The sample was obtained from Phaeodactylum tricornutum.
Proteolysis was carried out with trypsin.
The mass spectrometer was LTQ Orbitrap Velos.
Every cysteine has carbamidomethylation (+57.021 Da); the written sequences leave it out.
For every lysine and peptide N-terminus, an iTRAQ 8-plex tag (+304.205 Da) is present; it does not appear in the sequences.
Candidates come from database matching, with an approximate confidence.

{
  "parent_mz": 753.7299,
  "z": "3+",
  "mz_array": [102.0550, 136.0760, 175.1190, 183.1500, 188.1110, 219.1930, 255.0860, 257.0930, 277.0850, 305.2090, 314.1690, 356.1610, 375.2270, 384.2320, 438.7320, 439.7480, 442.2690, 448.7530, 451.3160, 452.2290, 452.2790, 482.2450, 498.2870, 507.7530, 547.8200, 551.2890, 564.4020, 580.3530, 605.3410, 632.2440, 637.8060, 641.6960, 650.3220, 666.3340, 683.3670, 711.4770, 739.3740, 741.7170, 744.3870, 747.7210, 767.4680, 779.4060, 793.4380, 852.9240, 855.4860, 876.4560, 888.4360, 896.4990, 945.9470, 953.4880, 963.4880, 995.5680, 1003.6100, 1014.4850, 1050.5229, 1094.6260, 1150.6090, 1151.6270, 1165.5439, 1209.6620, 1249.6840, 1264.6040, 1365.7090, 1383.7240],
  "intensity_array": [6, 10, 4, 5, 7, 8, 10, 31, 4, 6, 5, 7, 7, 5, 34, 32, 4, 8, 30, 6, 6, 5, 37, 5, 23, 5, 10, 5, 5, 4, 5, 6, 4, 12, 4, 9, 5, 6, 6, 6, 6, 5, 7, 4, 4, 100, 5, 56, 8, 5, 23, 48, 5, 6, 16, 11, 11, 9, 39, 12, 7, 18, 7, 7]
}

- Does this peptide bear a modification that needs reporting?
  No, none to report.

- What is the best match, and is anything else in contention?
  FTLTEVVDSSPIDVNYR (99%)

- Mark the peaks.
  y7 (876.46) | b5 (896.50) | b6 (995.57) | y10 (1165.54) | y7(2+) (438.73) | y8 (963.49) | y11 (1264.60) | y9 (1050.52) | b8 (1209.66) | b7 (1094.63) | Imm-Y (136.08) | b10-H2O (1365.71) | b10 (1383.72) | y3 (452.23) | Imm-E (102.06) | b4 (767.47) | cleaved tag (305.21) | parent-H2O(3+) (747.72) | b1 (452.28) | y6 (779.41) | y8(2+) (482.25) | y4 (551.29) | internal VVD (314.17) | y1 (175.12)